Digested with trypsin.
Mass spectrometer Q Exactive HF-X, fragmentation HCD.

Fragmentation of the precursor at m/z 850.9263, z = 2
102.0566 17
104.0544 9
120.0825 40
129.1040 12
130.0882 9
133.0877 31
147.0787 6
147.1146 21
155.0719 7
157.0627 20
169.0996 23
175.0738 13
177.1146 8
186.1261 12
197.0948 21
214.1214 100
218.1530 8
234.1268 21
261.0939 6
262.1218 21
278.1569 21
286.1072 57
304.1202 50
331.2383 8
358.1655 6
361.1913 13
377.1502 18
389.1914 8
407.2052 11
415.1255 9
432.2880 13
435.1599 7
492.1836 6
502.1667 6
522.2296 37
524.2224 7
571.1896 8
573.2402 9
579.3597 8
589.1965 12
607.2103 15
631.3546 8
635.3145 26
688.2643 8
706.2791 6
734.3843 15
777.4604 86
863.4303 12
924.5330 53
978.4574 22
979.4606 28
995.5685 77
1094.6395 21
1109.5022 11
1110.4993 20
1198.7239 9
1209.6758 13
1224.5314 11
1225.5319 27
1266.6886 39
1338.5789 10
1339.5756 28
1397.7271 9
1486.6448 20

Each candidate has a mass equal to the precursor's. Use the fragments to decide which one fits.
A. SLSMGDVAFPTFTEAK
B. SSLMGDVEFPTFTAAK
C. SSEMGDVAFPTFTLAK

C: SSEMGDVAFPTFTLAK.

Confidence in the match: 99%
Fragment annotation:
| m/z | ion |
|---|---|
| 102.0566 | imm E |
| 104.0544 | imm M |
| 120.0825 | imm F |
| 129.1040 | y1-H2O+ |
| 130.0882 | y1-NH3+ |
| 147.0787 | a2+ |
| 147.1146 | y1+ |
| 157.0627 | b2-H2O+ |
| 175.0738 | b2+ |
| 218.1530 | y2+ |
| 261.0939 | internal EM |
| 286.1072 | b3-H2O+ |
| 304.1202 | b3+ |
| 331.2383 | y3+ |
| 432.2880 | y4+ |
| 435.1599 | b4+ |
| 492.1836 | b5+ |
| 579.3597 | y5+ |
| 589.1965 | b6-H2O+ |
| 607.2103 | b6+ |
| 631.3546 | internal PTFTLA |
| 688.2643 | b7-H2O+ |
| 706.2791 | b7+ |
| 777.4604 | y7+ |
| 924.5330 | y8+ |
| 995.5685 | y9+ |
| 1094.6395 | y10+ |
| 1209.6758 | y11+ |
| 1266.6886 | y12+ |
| 1397.7271 | y13+ |
Likely interfering peptide: VNFNDMNEVIDEMK, 2+, precursor 849.39. Ions: b2+ 214.1214, y2+ 278.1569, b3+ 361.1913, y4+ 522.2296, y5+ 635.3145, y6+ 734.3843, y7+ 863.4303